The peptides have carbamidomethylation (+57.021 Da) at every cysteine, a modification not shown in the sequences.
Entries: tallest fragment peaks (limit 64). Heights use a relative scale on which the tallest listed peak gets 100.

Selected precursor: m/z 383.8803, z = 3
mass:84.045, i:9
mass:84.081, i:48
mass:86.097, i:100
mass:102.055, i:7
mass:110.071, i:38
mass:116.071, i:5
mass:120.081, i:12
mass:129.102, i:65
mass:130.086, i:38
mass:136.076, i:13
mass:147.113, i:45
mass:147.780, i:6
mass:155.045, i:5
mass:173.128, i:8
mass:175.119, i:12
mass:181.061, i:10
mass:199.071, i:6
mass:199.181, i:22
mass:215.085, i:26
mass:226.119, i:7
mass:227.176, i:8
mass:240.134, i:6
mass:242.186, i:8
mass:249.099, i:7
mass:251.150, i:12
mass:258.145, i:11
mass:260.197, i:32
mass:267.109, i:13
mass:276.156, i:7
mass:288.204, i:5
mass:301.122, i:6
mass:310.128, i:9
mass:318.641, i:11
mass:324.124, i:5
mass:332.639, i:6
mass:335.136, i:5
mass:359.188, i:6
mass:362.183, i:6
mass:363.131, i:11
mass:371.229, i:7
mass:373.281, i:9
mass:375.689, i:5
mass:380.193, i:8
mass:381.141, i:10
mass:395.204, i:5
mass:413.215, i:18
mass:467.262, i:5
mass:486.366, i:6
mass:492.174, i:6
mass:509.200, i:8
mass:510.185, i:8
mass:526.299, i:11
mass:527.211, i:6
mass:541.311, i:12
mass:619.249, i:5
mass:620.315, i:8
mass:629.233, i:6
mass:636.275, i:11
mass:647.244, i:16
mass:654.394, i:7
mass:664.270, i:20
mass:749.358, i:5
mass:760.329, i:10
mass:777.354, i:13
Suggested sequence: WKSDM[+15.9949]LIIK
Confidence in the match: 0.45
Alternatives: W[+15.9949]KSDMLIIK (0.40)
Measured neutral mass: 1148.619 Da
Fragment ions, assuming the first: {"Imm-L/I": 86.097, "y1-H2O": 129.102, "Imm-K-NH3": 84.081, "y1": 147.113, "y1-NH3": 130.086, "y2": 260.197, "b5": 664.270, "b5-NH3": 647.244, "b6": 777.354, "a5": 636.275, "b6-NH3": 760.329, "y3": 373.281, "y2-H2O": 242.186, "y4": 486.366, "b5 2+": 332.639, "a6": 749.358, "b5-NH3 2+": 324.124}

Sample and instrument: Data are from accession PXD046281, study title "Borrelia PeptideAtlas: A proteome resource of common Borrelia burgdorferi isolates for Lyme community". The sample material stems from Borreliella burgdorferi. Recorded for this sample: run type: fraction series; strain: B31-5A4; extract: total proteome, high pH reversed-phase fractionation; fraction: fraction 9.